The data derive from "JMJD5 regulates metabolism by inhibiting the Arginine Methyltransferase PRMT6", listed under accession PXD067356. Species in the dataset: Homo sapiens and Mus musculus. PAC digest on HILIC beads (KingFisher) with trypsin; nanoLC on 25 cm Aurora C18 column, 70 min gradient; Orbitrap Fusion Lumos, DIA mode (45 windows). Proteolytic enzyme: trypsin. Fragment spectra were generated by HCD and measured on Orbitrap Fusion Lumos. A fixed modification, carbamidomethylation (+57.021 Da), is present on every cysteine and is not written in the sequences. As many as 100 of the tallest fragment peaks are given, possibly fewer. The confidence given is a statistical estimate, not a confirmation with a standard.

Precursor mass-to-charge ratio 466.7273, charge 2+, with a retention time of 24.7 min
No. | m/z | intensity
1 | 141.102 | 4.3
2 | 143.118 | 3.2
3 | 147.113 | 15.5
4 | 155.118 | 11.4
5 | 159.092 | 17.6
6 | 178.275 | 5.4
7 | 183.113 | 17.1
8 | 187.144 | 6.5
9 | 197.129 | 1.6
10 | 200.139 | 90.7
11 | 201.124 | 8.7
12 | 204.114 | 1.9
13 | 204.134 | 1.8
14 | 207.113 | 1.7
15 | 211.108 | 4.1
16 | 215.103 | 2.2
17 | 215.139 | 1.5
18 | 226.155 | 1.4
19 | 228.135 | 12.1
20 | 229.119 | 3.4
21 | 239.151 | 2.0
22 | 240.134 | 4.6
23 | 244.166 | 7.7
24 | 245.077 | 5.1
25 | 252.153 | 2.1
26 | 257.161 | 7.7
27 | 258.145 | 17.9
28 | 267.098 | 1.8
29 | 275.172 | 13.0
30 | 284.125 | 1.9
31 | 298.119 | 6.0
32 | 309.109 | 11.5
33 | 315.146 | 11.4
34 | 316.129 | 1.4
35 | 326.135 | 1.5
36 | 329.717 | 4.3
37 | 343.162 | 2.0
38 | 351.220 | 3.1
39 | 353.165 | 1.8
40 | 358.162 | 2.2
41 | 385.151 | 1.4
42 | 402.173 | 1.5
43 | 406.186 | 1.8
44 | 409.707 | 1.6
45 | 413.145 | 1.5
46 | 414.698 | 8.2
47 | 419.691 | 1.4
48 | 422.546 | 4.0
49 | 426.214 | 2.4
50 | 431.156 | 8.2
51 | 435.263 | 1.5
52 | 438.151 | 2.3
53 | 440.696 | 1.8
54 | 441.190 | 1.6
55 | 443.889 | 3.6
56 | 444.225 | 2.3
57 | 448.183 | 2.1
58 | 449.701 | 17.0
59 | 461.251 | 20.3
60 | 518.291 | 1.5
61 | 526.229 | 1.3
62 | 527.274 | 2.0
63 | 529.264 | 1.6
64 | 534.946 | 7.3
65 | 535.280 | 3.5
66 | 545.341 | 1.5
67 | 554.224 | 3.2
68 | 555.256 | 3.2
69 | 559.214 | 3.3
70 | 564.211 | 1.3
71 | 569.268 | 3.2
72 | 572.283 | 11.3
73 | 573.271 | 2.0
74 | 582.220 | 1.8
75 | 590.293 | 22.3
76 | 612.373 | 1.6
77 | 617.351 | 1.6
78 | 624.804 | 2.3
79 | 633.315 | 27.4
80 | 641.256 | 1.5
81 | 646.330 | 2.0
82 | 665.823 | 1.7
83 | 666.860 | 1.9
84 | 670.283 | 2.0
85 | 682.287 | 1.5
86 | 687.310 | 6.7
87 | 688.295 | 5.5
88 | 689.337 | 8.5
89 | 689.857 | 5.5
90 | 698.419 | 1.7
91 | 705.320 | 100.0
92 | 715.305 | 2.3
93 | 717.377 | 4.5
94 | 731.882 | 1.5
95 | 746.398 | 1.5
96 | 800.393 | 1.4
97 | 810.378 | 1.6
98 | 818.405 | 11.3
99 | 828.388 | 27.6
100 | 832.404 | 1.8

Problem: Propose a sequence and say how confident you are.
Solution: NLDEWQK
Estimated confidence: 99%

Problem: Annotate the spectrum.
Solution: 705.320 y5, 200.139 a2, 590.293 y4, 461.251 y3, 258.145 y2-NH3, 159.092 imm. W, 147.113 y1, 275.172 y2, 228.135 b2, 315.146 internal WQ, 818.405 y6, 572.283 y4-H2O, 201.124 internal LD-CO, 431.156 internal DEW, 257.161 y2-H2O, 687.310 y5-H2O, 298.119 internal EW-H2O, 688.295 y5-NH3, 245.077 internal DE, 211.108 b2-NH3, 229.119 internal LD, 559.214 internal DEWQ, 444.225 y3-NH3, 358.162 internal LDE, 343.162 b3, 573.271 y4-NH3, 353.165 y5 2+, 409.707 y6 2+, 326.135 b3-NH3, 413.145 internal DEW-H2O, 641.256 b5-NH3, 800.393 y6-H2O, 316.129 internal EW

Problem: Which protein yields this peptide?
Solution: Zinc finger protein 282 (ZNF282, Q9UDV7, Homo sapiens), residues 214 to 220 (not unique: other genes encoding it, 1).

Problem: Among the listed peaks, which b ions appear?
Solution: b2 and b3.

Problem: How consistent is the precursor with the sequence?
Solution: Taking 466.7272 as the calculated m/z, the error equals +0.1 ppm.